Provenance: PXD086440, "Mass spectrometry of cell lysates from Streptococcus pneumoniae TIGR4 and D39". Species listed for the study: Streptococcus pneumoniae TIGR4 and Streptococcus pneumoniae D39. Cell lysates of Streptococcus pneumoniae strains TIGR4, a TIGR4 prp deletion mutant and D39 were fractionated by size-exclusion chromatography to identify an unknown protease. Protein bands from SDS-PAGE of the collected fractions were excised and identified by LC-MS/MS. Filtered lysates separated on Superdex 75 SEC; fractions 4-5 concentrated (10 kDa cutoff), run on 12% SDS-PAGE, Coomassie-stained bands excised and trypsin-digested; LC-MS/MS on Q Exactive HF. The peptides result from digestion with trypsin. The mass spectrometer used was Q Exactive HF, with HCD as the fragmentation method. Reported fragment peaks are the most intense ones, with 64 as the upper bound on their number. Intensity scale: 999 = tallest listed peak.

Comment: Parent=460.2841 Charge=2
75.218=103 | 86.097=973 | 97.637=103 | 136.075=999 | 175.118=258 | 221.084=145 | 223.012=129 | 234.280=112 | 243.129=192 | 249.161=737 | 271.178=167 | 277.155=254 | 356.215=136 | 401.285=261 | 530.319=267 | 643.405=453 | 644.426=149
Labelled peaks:
Y immonium	136.075
L/I immonium	86.097
a2	249.161
y5	643.405
y3	401.285
y1	175.118
b2	277.155
y2-NH3	271.178
Candidate sequences:
* LYIELLR (confidence 0.65)
* LYIEILR (confidence 0.05)